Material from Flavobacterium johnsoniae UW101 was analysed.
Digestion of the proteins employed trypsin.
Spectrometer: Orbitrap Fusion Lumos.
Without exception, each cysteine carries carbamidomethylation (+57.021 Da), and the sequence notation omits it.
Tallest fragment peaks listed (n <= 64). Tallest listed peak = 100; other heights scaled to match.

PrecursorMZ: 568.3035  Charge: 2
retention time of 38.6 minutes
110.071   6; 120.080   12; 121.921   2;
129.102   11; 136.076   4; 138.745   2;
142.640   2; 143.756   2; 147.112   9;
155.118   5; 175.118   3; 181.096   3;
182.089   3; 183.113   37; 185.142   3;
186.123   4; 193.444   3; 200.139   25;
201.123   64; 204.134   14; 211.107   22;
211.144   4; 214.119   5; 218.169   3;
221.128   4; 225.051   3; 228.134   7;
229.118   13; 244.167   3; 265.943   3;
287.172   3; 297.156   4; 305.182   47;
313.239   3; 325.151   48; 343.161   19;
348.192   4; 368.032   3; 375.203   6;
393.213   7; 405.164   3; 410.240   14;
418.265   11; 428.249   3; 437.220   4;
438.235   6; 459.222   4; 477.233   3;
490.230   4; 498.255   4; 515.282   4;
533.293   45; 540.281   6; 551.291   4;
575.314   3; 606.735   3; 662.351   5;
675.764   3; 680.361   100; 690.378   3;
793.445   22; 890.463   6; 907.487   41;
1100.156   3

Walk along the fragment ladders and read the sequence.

The neutral mass calculated from the precursor m/z 568.3035 and charge 2+ is 1134.592 Da.

The y-ion series, read from the C-terminus, with a start of 19.018 (water plus a proton):
y1 147.112: +128.094 = K
y2 204.134: +57.022 = G
y3 305.182: +101.048 = T
y4 418.265: +113.083 = L/I
y5 533.293: +115.028 = D
y6 680.361: +147.068 = F
y7 793.445: +113.084 = L/I
y8 907.487: +114.042 = N
Whole peptide (MH+) minus the last y ion: 228.11 = maybe D + L/I, or E + V, or M + P; order not shown

b series, N-terminal end first, starting from the mass of a proton (1.007):
b2 229.118: +228.111 = maybe D + L/I, or E + V, or M + P; order not shown
b3 343.161: +114.043 = N

From these steps alone: [gap 228.111]NLFDLTGK. Mass does not tell L from I, so L stands for either.

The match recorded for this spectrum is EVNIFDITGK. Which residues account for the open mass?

228.111: EV, 228.111 by calculation
The whole peptide comes to 1134.592 Da, against 1134.592 measured.

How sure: 0.99
Identified fragments: y1 = 147.112 | y2 = 204.134 | y3 = 305.182 | y4 = 418.265 | y5 = 533.293 | y6 = 680.361 | y7 = 793.445 | y8 = 907.487 | b2 = 229.118 | b3 = 343.161 | y1-18 = 129.102 | y2-18 = 186.123 | y3-18 = 287.172 | y5-18 = 515.282 | y6-18 = 662.351 | y8-17 = 890.463 | b2-18 = 211.107 | b3-18 = 325.151 | b4-18 = 438.235 | a2 = 201.123 | NI-28 internal = 200.139 | VN internal = 214.119 | NI internal = 228.134 | NIF internal = 375.203 | FDIT internal = 477.233 | NIFD internal = 490.230 | imm F = 120.080